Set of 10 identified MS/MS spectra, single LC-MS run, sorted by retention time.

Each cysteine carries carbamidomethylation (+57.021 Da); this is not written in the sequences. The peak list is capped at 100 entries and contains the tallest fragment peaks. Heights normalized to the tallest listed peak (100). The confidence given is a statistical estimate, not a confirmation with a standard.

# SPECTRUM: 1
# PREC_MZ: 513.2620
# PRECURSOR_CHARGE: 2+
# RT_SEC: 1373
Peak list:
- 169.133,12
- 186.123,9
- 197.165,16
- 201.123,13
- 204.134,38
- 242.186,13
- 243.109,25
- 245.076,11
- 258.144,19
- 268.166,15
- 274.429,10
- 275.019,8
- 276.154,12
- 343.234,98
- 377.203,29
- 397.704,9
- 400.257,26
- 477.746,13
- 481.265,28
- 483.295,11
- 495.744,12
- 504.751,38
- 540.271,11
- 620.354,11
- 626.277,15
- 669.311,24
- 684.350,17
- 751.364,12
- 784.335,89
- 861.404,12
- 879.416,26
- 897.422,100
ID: KLDEYTEK
Match confidence: 0.99
Annotated peaks: {"242.186": "b2", "245.076": "int(DE)", "258.144": "y2-H2O", "276.154": "y2", "377.203": "y3", "504.751": "p-NH3^2", "540.271": "y4", "669.311": "y5", "784.335": "y6", "861.404": "b7-H2O", "879.416": "b7", "897.422": "y7"}

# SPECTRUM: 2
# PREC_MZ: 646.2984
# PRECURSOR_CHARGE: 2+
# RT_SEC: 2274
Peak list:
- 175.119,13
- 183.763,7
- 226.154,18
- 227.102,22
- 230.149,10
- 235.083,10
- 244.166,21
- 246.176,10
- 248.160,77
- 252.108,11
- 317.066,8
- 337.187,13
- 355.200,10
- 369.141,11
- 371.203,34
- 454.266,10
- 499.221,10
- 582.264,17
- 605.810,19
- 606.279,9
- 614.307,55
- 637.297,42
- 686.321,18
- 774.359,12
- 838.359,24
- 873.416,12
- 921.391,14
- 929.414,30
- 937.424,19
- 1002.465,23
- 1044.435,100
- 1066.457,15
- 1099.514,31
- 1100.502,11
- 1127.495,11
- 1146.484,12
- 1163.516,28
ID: RVDWEQDDTK
Match confidence: 0.90
Annotated peaks: {"230.149": "y2-H2O", "248.160": "y2", "371.203": "b3", "606.279": "y5", "637.297": "p-H2O^2", "686.321": "b5", "921.391": "y7", "929.414": "b7", "1044.435": "b8"}
Probably mixed in: KPEVSTAM[Oxidation]PCR [z=2] - y1 175.119, b2 226.154, b3 355.200, b4 454.266, y8 937.424, y9 1066.457, y10 1163.516

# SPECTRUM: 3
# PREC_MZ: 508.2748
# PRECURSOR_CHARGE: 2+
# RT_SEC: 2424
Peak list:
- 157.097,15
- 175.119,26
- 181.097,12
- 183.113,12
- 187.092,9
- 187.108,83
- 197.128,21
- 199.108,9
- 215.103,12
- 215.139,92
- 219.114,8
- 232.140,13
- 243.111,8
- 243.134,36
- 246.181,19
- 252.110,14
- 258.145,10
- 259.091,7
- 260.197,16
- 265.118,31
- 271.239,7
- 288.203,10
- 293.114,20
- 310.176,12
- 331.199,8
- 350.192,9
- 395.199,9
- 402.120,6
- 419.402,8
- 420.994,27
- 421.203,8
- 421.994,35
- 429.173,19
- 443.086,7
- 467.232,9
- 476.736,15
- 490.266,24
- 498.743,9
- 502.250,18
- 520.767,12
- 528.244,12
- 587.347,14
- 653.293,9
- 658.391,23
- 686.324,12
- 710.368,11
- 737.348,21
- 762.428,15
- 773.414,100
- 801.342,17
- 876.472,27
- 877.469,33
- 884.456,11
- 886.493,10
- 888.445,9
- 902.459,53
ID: LEDANQVVK
Match confidence: 0.99
Annotated peaks: {"215.139": "a2", "243.134": "b2", "246.181": "y2", "429.173": "int(DANQ)", "587.347": "y5", "653.293": "b6-H2O", "658.391": "y6", "773.414": "y7", "902.459": "y8"}

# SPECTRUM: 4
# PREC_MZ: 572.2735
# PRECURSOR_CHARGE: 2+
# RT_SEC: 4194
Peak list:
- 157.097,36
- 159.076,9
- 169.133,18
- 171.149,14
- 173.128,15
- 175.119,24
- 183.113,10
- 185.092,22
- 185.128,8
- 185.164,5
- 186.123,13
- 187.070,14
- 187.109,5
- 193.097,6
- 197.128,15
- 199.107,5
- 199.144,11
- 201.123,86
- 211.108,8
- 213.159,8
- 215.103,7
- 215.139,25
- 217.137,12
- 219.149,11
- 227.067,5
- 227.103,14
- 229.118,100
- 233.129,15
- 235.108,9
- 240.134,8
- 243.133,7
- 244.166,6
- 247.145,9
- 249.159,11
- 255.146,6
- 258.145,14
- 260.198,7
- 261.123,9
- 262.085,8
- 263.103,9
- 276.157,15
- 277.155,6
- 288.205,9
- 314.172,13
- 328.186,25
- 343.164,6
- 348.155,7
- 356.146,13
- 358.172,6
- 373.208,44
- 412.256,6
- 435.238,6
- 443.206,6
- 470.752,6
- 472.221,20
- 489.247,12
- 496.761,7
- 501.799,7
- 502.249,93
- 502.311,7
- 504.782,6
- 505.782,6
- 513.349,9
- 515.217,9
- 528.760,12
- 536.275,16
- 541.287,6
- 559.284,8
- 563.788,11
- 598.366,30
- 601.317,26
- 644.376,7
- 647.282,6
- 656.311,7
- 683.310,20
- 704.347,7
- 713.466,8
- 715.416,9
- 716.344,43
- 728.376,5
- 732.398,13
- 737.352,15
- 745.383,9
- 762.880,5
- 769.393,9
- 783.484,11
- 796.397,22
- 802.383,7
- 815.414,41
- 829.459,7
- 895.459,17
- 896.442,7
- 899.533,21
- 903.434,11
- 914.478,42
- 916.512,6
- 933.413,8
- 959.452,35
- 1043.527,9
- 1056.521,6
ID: SPYLM[Oxidation]YPEK
Match confidence: 0.99
Annotated peaks: {"157.097": "a2", "185.092": "b2", "258.145": "y2-H2O", "276.157": "y2", "348.155": "b3", "373.208": "y3", "496.761": "y8-CH4SO^2", "528.760": "y8^2", "536.275": "y4", "683.310": "y5", "732.398": "y6-CH4SO", "796.397": "y6", "895.459": "y7-CH4SO", "959.452": "y7", "1056.521": "y8"}
Probably mixed in: VEVVDVPEEK [z=2] - b2 229.118, b3 328.186, y4 502.249, y6 716.344, y7 815.414, y9 1043.527

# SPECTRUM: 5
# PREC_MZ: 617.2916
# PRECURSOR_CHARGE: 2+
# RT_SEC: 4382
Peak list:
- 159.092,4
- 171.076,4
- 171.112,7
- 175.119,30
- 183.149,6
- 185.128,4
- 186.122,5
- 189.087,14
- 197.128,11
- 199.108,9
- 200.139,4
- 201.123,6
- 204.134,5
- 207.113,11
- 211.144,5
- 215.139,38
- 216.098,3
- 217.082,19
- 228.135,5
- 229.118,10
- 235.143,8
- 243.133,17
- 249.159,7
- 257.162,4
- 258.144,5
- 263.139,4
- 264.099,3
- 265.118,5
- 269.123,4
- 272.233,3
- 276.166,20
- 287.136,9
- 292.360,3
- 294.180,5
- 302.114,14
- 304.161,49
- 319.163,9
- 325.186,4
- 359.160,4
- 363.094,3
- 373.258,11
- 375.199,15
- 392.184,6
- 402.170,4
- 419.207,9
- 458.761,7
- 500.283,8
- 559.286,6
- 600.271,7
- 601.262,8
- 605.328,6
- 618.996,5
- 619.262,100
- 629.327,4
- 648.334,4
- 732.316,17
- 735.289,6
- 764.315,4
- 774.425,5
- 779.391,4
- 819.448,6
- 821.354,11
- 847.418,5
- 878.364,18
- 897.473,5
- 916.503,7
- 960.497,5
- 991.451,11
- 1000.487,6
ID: EILGGDGCIGKD
Match confidence: 0.90
Annotated peaks: {"215.139": "a2", "243.133": "b2", "319.163": "y3", "402.170": "y8-H2O^2", "764.315": "y7", "821.354": "y8", "878.364": "y9", "991.451": "y10"}

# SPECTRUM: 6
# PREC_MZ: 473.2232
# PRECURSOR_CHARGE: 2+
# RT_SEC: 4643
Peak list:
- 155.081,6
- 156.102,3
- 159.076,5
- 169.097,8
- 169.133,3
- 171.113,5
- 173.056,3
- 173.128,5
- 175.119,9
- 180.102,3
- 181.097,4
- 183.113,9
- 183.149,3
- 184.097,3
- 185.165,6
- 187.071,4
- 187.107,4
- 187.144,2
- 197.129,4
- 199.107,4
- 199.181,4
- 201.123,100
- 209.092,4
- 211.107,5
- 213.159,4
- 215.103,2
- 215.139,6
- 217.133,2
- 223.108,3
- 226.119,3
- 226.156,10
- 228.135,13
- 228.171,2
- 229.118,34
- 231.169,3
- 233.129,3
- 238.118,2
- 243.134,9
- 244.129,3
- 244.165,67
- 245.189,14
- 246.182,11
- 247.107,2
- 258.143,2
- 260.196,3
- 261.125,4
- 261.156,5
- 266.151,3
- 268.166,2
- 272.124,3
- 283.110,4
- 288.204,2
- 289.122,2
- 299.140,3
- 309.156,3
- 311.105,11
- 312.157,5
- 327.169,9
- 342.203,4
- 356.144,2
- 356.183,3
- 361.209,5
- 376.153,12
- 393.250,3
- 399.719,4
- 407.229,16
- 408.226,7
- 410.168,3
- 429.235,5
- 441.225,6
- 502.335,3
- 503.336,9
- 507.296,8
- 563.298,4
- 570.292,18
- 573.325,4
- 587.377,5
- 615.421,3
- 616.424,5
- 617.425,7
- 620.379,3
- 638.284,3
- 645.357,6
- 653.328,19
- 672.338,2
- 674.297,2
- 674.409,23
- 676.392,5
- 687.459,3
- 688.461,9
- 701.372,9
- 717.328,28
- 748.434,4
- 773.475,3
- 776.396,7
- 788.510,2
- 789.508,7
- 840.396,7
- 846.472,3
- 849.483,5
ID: DLM[Oxidation]YYPK
Match confidence: 0.95
Annotated peaks: {"201.123": "a2", "211.107": "b2-H2O", "226.156": "y2-H2O", "229.118": "b2", "244.165": "y2", "312.157": "b3-CH4SO", "376.153": "b3", "407.229": "y3", "441.225": "p-CH4SO^2", "570.292": "y4", "638.284": "b5-CH4SO", "653.328": "y5-CH4SO", "717.328": "y5"}

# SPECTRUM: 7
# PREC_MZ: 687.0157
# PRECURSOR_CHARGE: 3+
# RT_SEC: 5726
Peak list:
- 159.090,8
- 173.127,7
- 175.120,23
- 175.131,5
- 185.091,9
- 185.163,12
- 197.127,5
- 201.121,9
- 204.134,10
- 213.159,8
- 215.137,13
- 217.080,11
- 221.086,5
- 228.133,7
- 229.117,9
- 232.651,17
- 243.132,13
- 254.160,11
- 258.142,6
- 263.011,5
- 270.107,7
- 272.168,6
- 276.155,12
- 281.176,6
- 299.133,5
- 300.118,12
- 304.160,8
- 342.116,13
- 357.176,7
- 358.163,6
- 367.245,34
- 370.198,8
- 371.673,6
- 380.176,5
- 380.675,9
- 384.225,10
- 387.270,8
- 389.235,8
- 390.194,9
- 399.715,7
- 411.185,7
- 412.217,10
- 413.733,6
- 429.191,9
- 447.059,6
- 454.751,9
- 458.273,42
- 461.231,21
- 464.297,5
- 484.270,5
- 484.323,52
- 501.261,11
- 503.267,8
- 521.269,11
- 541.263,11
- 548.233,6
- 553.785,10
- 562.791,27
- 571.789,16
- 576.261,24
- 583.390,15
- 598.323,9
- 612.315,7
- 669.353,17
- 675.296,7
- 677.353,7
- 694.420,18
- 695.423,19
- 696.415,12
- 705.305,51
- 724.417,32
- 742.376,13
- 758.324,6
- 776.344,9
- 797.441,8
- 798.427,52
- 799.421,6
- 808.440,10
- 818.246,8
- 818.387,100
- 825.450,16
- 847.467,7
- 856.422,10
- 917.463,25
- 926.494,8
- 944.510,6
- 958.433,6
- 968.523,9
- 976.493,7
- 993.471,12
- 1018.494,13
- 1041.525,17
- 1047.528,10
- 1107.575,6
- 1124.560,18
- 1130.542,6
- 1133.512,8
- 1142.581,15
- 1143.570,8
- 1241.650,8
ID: RPLPPYTTDTVLEDANEK
Match confidence: 0.99
Annotated peaks: {"173.127": "int(TV-CO)", "175.120": "b3-H2O^2", "185.163": "int(VL-CO)", "201.121": "int(TV)", "213.159": "int(VL)", "215.137": "int(LE-CO)", "217.080": "int(TD)", "232.651": "b4^2", "243.132": "int(LE)", "254.160": "b2", "258.142": "y2-H2O", "272.168": "b5-H2O^2", "276.155": "y2", "281.176": "b5^2", "367.245": "b3", "390.194": "y3", "454.751": "b8-H2O^2", "461.231": "y4", "464.297": "b4", "521.269": "b9^2", "562.791": "b10-H2O^2", "571.789": "b10^2", "576.261": "y5", "612.315": "b11-H2O^2", "669.353": "b12-NH3^2", "675.296": "int(PPYTTD)", "696.415": "a6", "705.305": "y6", "724.417": "b6", "742.376": "b13^2", "808.440": "b7-NH3", "818.387": "y7", "825.450": "b7", "917.463": "y8", "926.494": "b8", "1018.494": "y9", "1041.525": "b9", "1124.560": "b10-H2O", "1133.512": "y10", "1142.581": "b10", "1241.650": "b11"}

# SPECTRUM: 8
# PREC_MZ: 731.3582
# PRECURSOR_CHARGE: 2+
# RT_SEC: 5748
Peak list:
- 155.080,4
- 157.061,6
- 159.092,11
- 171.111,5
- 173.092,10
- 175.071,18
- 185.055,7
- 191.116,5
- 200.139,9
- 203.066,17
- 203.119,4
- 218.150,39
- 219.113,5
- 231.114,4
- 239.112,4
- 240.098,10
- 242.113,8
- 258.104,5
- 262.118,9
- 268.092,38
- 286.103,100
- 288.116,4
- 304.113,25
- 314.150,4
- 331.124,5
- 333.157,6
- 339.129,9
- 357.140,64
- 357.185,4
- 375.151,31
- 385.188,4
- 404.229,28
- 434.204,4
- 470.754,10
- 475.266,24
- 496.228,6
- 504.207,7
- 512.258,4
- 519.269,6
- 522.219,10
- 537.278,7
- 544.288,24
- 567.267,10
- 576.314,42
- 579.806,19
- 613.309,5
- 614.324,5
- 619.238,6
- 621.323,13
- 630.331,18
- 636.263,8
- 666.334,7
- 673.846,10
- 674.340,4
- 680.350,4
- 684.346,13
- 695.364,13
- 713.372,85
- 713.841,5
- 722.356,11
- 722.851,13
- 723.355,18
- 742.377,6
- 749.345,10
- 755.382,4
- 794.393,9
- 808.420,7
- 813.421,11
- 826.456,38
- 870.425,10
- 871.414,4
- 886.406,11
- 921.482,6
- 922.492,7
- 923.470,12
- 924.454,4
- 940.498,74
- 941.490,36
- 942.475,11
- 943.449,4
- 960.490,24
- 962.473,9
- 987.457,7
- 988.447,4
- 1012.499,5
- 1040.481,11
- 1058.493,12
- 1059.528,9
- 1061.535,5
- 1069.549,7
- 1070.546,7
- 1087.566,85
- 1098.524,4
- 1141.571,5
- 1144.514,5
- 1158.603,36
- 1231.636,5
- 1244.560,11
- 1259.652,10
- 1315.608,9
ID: DSTAFNIHTAWAK
Match confidence: 0.99
Annotated peaks: {"155.080": "int(TA-H2O)", "159.092": "imm(W)", "173.092": "int(TA)", "175.071": "a2", "185.055": "b2-H2O", "191.116": "int(AF-CO)", "200.139": "y2-H2O", "203.066": "b2", "218.150": "y2", "219.113": "int(AF)", "239.112": "int(HT)", "262.118": "int(FN)", "286.103": "b3-H2O", "304.113": "b3", "333.157": "int(AFN)", "357.140": "b4-H2O", "375.151": "b4", "404.229": "y3", "434.204": "int(TAFN)", "470.754": "y8^2", "475.266": "y4", "496.228": "int(HTAW)", "504.207": "b5-H2O", "512.258": "int(FNIH)", "522.219": "b5", "544.288": "y9^2", "576.314": "y5", "579.806": "y10^2", "619.238": "b6-NH3", "621.323": "y11-H2O^2", "630.331": "y11^2", "636.263": "b6", "673.846": "y12^2", "695.364": "y6-H2O", "713.372": "y6", "722.356": "p-H2O^2", "722.851": "p-NH3^2", "723.355": "p-NH3^2 iso1", "749.345": "b7", "826.456": "y7", "886.406": "b8", "922.492": "y8-H2O", "923.470": "y8-NH3", "940.498": "y8", "987.457": "b9", "1040.481": "b10-H2O", "1058.493": "b10", "1069.549": "y9-H2O", "1070.546": "y9-NH3", "1087.566": "y9", "1141.571": "y10-NH3", "1158.603": "y10", "1244.560": "b11", "1259.652": "y11", "1315.608": "b12"}
Probably mixed in: VMTAVFAQNPEVR [z=2] - b2 231.114, y5 614.324, y7 813.421, y8 960.490, b9 962.473, b10 1059.528, y11 1231.636

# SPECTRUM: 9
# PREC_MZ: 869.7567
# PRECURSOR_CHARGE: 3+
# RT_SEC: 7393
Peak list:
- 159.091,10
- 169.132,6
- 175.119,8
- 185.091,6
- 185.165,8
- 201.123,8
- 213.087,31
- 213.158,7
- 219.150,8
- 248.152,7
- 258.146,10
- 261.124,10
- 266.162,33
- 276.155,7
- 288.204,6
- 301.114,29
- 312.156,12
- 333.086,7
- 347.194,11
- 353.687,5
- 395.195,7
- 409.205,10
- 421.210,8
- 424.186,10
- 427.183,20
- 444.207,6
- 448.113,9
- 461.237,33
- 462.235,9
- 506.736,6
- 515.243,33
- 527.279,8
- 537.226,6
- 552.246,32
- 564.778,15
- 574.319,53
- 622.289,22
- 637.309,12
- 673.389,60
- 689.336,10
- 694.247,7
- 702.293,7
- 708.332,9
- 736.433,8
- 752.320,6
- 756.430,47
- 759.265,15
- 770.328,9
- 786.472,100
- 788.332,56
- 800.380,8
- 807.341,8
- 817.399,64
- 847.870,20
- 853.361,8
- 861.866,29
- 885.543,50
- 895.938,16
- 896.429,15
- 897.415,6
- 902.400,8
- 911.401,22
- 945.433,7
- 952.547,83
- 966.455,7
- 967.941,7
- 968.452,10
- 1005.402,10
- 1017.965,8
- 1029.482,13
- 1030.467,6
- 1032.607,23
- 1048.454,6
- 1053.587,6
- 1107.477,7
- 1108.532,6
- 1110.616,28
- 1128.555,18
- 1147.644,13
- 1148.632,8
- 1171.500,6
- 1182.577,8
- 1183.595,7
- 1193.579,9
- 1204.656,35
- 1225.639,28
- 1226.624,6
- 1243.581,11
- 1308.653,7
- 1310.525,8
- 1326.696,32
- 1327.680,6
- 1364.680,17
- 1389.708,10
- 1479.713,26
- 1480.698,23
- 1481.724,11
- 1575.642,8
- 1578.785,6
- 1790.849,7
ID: HKPYYQPDVDCGDFVIVINAEK
Match confidence: 0.99
Annotated peaks: {"185.091": "int(PD-CO)", "213.087": "int(PD)", "248.152": "b2-H2O", "258.146": "y2-H2O", "261.124": "int(PY)", "266.162": "b2", "276.155": "y2", "312.156": "int(PDV)", "333.086": "int(DCG)", "347.194": "y3", "409.205": "b6^2", "424.186": "int(PYY)", "427.183": "int(PDVD)", "444.207": "y4-NH3", "448.113": "int(DCGD)", "461.237": "y4", "506.736": "b8-NH3^2", "515.243": "b8^2", "552.246": "int(PYYQ)", "564.778": "b9^2", "574.319": "y5", "622.289": "b10^2", "673.389": "y6", "689.336": "b5", "786.472": "y7", "788.332": "b13^2", "800.380": "b6-NH3", "817.399": "b6", "853.361": "b14-NH3^2", "861.866": "b14^2", "885.543": "y8", "895.938": "y16^2", "897.415": "b7-NH3", "902.400": "b15-H2O^2", "911.401": "b15^2", "967.941": "b16^2", "1029.482": "b8", "1032.607": "y9", "1128.555": "b9", "1147.644": "y10", "1204.656": "y11", "1243.581": "b10", "1364.680": "y12", "1479.713": "y13", "1575.642": "b13", "1578.785": "y14", "1790.849": "y16"}

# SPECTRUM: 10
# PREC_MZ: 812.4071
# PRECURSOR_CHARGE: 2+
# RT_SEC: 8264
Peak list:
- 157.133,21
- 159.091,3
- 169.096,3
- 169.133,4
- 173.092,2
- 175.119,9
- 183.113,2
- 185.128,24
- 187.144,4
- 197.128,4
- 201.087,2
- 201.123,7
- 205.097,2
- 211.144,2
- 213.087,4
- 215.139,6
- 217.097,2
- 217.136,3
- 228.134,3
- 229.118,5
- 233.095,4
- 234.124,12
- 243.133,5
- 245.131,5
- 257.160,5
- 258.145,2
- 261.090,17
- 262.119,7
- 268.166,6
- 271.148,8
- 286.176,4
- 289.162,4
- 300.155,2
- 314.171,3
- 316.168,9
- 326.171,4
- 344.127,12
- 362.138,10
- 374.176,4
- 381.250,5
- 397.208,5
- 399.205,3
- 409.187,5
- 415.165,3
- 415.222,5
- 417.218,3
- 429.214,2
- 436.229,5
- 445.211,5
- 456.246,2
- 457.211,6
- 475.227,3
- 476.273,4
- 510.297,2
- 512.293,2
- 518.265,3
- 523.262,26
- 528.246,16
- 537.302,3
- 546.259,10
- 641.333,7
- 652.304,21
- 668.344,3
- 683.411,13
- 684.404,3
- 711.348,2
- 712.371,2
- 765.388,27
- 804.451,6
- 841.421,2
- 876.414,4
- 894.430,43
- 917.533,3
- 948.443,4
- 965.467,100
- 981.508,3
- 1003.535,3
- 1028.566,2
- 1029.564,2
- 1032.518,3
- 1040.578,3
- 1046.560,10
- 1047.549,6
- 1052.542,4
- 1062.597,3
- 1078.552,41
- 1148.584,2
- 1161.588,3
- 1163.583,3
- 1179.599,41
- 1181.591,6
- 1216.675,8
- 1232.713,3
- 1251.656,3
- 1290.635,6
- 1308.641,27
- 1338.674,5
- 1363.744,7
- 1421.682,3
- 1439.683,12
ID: ALMETIAELESFNR
Match confidence: 0.99
Annotated peaks: {"157.133": "a2", "173.092": "int(AE-CO)", "175.119": "y1", "185.128": "b2", "187.144": "int(TI-CO)", "197.128": "int(TI-H2O)", "201.087": "int(AE)", "215.139": "int(TI)", "217.136": "int(LM-CO)", "233.095": "int(ME-CO)", "234.124": "int(FN-CO)", "243.133": "int(EL)", "245.131": "int(LM)", "261.090": "int(ME)", "262.119": "int(FN)", "268.166": "int(TIA-H2O)", "286.176": "int(TIA)", "289.162": "y2", "314.171": "int(IAE)", "316.168": "b3", "344.127": "int(MET-H2O)", "362.138": "int(MET)", "374.176": "int(LME)", "415.222": "int(ETIA)", "417.218": "a4", "436.229": "y3", "445.211": "b4", "518.265": "a5", "523.262": "y4", "528.246": "b5-H2O", "546.259": "b5", "641.333": "b6-H2O", "652.304": "y5", "712.371": "b7-H2O", "765.388": "y6", "876.414": "y7-H2O", "894.430": "y7", "948.443": "y8-NH3", "965.467": "y8", "1078.552": "y9", "1161.588": "y10-H2O", "1179.599": "y10", "1290.635": "y11-H2O", "1308.641": "y11", "1421.682": "y12-H2O", "1439.683": "y12"}

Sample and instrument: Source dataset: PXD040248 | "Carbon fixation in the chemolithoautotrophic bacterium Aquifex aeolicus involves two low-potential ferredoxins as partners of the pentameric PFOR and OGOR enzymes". Material from Aquifex aeolicus was analysed. Cells lysed, total soluble and membrane proteins solubilised in 5% SDS, trypsin digested on S-Trap micro columns; nano-LC C18 (EASY-spray) on Q Exactive Plus, top-10 data-dependent acquisition, Proteome Discoverer/Sequest search. Proteins were digested with trypsin. The method of fragmentation was HCD.